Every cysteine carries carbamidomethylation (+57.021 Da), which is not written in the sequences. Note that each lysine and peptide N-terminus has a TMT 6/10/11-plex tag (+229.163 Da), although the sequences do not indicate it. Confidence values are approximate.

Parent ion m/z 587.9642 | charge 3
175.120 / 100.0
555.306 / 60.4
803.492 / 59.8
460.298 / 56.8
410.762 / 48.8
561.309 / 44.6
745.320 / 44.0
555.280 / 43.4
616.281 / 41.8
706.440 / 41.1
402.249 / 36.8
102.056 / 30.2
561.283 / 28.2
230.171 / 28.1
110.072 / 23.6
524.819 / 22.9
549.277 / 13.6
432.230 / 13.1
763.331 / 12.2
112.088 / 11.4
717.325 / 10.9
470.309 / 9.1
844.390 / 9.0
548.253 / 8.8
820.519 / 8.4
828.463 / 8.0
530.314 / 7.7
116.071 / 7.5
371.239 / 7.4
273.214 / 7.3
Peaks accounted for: 102.056: Imm-E; 112.088: Imm-R-NH3; 175.120: y1; 230.171: intact tag; 371.239: y3; 402.249: y7-NH3 2+; 410.762: y7 2+; 432.230: b2; 460.298: y8 2+; 470.309: y4; 524.819: y9 2+; 555.306: precursor-H3PO4 3+; 616.281: b4-H3PO4; 706.440: y6-NH3; 745.320: b5-H3PO4; 803.492: y7-NH3; 820.519: y7; 844.390: b6-H3PO4
Match: SDS[Phospho]DEVPPRVPVR
Estimated probability: 0.95
PTMs: phosphorylation on S3
Formula: C69[13C]4H122N20[15N]O27P
Monoisotopic mass: 1760.8661 Da
Mass error: +2.6 ppm
Explained intensity: 74%
Bonds covered: 7 of 12
Precursor neutral mass: 1760.871 Da
Order taken from the database: S1-D2, S3-D4, P7-R9, P11-V12

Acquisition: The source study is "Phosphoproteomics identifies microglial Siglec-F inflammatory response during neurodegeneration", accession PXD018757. Origin (species): Mus musculus. Conditions of this sample: method: TMT labelled, phosphopeptide enrichment, LC-MS/MS. Peptides were produced with trypsin as the protease. Fragmented by HCD.